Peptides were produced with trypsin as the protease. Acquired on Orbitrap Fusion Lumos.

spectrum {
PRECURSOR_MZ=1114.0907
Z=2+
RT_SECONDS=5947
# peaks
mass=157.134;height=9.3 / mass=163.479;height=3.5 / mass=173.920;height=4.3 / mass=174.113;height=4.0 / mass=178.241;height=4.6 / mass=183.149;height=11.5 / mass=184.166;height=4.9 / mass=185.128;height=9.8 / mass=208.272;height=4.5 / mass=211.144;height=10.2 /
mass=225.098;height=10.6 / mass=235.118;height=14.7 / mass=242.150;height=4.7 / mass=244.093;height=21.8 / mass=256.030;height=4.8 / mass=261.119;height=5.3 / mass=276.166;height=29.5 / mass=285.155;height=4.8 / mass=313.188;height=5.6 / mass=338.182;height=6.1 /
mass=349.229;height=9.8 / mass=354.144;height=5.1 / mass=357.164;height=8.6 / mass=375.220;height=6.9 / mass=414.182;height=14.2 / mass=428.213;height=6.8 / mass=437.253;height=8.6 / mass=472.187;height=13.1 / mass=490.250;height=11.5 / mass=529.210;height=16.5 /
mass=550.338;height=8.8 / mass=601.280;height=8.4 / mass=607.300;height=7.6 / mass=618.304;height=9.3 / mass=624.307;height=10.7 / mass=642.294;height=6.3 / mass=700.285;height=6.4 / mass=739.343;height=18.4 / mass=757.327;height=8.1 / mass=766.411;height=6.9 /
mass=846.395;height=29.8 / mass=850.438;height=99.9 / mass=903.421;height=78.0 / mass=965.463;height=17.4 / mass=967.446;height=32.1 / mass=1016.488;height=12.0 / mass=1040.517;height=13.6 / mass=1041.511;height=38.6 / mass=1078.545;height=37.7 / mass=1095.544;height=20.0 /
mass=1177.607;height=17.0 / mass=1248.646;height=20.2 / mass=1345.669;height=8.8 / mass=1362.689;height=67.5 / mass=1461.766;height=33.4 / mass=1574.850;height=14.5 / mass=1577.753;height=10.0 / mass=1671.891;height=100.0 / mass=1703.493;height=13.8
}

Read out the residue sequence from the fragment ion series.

Precursor m/z 1114.0907, charge 2+, neutral mass 2226.167 Da.

y ions, from the C-terminus, starting at water plus a proton (19.018):
y2 338.182: +319.164 = a gap that could be R + Y
y3 437.253: +99.071 = V
y4 550.338: +113.085 = L/I
y? 850.438: +300.100 = a stretch that the mass alone does not identify
y? 965.463: +115.025 = D
y? 1078.545: +113.082 = L/I
y? 1177.607: +99.062 = V
y? 1248.646: +71.039 = A
y? 1362.689: +114.043 = N
y? 1461.766: +99.077 = V
y? 1574.850: +113.084 = L/I
y? 1671.891: +97.041 = P
Whole peptide (MH+) minus the last y ion: 555.28 = a stretch that the mass alone does not identify

b ions in order from the N-terminus, measured from a proton (1.007):
b2 185.128: +184.121 = a gap that could be A + L/I
b3 313.188: +128.060 = Q
b4 428.213: +115.025 = D
b? 766.411: +338.198 = a stretch that the mass alone does not identify

Given the precursor mass, the b ion at 428.213 and the y ion at 1671.891 break bonds that are 128.08 apart: Q

Result: <gap 184.121>QDQPLVNAVLD<gap 300.100>LV<gap 319.164>, incomplete where a mass is shown. I and L are not distinguished.

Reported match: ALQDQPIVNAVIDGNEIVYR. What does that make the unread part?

184.121: AL, 184.121 by calculation
300.100: GNE, 300.107 by calculation
319.164: YR, 319.164 by calculation
Calculated mass 2226.164 Da; observed 2226.167 Da.

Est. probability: 99%
Fragment assignments:
y15: 1671.891
y7: 850.438
y12: 1362.689
y9: 1078.545
y13: 1461.766
internal QD: 244.093
y11: 1248.646
y8: 965.463
y10: 1177.607
y14: 1574.850
internal PI-CO: 183.149
internal PI: 211.144
b2: 185.128
a2: 157.134
y4: 550.338
y12-NH3: 1345.669
y3: 437.253
b7: 766.411
b4: 428.213
y2: 338.182
b3: 313.188
internal VNA: 285.155
internal LQ: 242.150